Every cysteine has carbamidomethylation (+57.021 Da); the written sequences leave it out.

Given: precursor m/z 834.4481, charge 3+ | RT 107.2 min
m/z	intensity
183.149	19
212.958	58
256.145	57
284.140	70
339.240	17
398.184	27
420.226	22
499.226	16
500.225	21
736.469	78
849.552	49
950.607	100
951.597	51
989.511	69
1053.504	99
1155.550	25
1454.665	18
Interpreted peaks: 420.226 = y3 +SWK, 1053.504 = y8, 1454.665 = y11 +WNT, 339.240 = b3 +KPI, 736.469 = b8, 849.552 = b9 +I, 950.607 = b10 +T, 989.511 = y8-64, 256.145 = int(PW-28), 284.140 = int(PW), 398.184 = int(PWN), 499.226 = int(TPWN)
Plausible peptides:
1. KPIGVAGLITPWNTPFM(+15.99)LESWK | 90%
Formula: C119H181N27O30S; Monoisotopic mass: 2500.3188 Da; Explained intensity: 78%; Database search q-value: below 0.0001; Stretches of unproven order: K1-I3, G4-L8, W12-T14, P15-E19, S20-K22

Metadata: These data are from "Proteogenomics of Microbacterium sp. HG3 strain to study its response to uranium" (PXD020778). Sample source (organism): Microbacterium sp. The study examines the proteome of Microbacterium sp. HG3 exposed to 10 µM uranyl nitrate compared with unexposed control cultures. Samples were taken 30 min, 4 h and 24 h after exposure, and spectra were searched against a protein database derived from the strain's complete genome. Experimental condition: strain: HG3. The digesting enzyme was trypsin. Run on Q Exactive HF.